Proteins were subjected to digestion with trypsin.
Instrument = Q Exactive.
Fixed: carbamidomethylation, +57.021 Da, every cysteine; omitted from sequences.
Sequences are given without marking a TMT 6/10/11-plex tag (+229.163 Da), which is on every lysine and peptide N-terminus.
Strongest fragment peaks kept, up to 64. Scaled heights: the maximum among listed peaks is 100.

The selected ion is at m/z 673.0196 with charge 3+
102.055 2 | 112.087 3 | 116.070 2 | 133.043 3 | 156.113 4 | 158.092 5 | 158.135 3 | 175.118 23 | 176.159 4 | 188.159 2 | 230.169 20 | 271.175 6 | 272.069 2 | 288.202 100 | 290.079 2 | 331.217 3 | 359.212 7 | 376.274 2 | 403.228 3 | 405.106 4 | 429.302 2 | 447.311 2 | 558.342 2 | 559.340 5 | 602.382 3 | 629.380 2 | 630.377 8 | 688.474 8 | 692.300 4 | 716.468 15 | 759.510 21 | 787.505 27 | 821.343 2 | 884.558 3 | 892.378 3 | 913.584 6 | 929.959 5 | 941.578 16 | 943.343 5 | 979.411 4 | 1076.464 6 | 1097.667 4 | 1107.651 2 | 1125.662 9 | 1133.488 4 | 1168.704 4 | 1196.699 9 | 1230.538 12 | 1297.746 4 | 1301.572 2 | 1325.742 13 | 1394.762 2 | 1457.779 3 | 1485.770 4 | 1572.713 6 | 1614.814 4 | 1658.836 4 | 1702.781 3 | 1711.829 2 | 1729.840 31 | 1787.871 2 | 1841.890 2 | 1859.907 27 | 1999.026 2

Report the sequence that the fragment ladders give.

Converting the precursor at m/z 673.0196 (3+) to neutral mass gives 2016.037 Da.

Stepping through the y ions from the C-terminus, beginning from water plus a proton (19.018):
y1 175.118: +156.100 = R
y2 288.202: +113.084 = L/I
y3 403.228: +115.026 = D
y5 692.300: +289.072 = a gap consistent with C(+57.02) + E
y6 821.343: +129.043 = E
y7 892.378: +71.035 = A
y8 979.411: +87.033 = S
y9 1076.464: +97.053 = P
y10 1133.488: +57.024 = G
y11 1230.538: +97.050 = P
y12 1301.572: +71.034 = A
y13 1658.836: +357.264 = K(+229.16)
Remaining mass between the last y ion and MH+: 358.21 = E with the terminal +229.16

The b series is read from the N-terminus and starts from a proton (1.007):
b1 359.212: +358.205 = E with the terminal +229.16
b2 716.468: +357.256 = K(+229.16)
b3 787.505: +71.037 = A
b4 884.558: +97.053 = P
b5 941.578: +57.020 = G
b7 1125.662: +184.084 = a gap consistent with P + S
b8 1196.699: +71.037 = A
b9 1325.742: +129.043 = E
b10 1485.770: +160.028 = C(+57.02)
b11 1614.814: +129.044 = E
b12 1729.840: +115.026 = D
Remaining mass between the last b ion and MH+ - H2O: 269.19 = a gap consistent with L/I + R

Peptide match EKAPGPSAECEDLR; calc. mass 2016.035 Da. Caveat: nothing in these steps tells L from I.

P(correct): 0.99
Assigned peaks: 288.202 [y2], 1729.840 [b12], 787.505 [b3], 175.118 [y1], 759.510 [a3], 230.169 [cleaved tag], 941.578 [b5], 716.468 [b2], 1325.742 [b9], 1230.538 [y11], 1125.662 [b7], 1196.699 [b8], 688.474 [a2], 359.212 [b1], 913.584 [a5], 1076.464 [y9], 271.175 [y2-NH3], 158.092 [y1-NH3], 1133.488 [y10], 692.300 [y5], 1485.770 [b10], 1297.746 [a9], 1614.814 [b11], 1097.667 [a7], 1168.704 [a8], 1658.836 [y13], 979.411 [y8], 405.106 [internal CED], 403.228 [y3], 1457.779 [a10], 884.558 [b4], 331.217 [a1], 892.378 [y7], 133.043 [Imm-C(cam)], 112.087 [Imm-R-NH3], 102.055 [Imm-E], 429.302 [internal KA], 290.079 [internal EC], 821.343 [y6], 1711.829 [b12-H2O], 1301.572 [y12], 272.069 [internal EC-H2O], 1107.651 [b7-H2O]